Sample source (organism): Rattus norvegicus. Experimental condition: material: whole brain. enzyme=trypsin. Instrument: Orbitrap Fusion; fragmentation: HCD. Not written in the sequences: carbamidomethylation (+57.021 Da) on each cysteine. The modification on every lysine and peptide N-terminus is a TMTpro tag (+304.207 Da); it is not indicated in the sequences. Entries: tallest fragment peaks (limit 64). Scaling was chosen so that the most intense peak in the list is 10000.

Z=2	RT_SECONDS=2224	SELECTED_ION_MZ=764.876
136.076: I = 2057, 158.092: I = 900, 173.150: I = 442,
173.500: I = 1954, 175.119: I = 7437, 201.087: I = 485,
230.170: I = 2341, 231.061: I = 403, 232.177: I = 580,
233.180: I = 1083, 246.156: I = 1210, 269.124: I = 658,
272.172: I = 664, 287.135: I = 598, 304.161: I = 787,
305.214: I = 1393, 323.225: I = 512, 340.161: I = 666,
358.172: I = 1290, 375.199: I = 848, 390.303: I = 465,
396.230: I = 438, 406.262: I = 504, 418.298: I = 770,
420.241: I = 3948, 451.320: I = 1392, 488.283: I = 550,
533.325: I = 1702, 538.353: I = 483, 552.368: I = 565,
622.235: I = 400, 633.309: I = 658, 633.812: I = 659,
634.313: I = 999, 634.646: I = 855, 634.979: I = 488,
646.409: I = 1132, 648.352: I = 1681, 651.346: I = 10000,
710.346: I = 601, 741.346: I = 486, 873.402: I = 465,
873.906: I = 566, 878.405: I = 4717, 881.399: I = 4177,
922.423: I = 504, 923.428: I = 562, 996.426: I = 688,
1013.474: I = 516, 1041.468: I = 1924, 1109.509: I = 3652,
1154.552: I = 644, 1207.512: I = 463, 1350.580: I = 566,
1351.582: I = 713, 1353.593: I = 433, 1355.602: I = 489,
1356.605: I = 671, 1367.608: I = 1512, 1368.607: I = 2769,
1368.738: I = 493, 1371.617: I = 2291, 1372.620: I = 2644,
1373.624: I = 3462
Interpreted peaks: immonium Y at 136.08, y_1-NH3 at 158.09, y_1 at 175.12, AE internal at 201.09, DD internal at 231.06, y_2-NH3 at 287.14, y_2 at 304.16, intact tag at 305.21, y_3-NH3 at 358.17, y_3 at 375.20, b_1 at 420.24, y_4 at 488.28, b_2 at 533.33, y_5-NH3 at 634.31, b_3 at 648.35, y_5 at 651.35, b_5 at 878.41, y_7 at 881.40, y_8 at 996.43, a_6 at 1013.47, b_6 at 1041.47, y_9 at 1109.51, b_7 at 1154.55
First choice: DIDDDYLAER
P(correct): 99%
Other candidates: none found
Chemical formula: C59[13C]7H102N14[15N]2O25 | Monoisotopic mass: 1527.7378 Da | Explained intensity: 57% | Bond coverage: 8 of 9 | Residues whose order the peaks leave open: none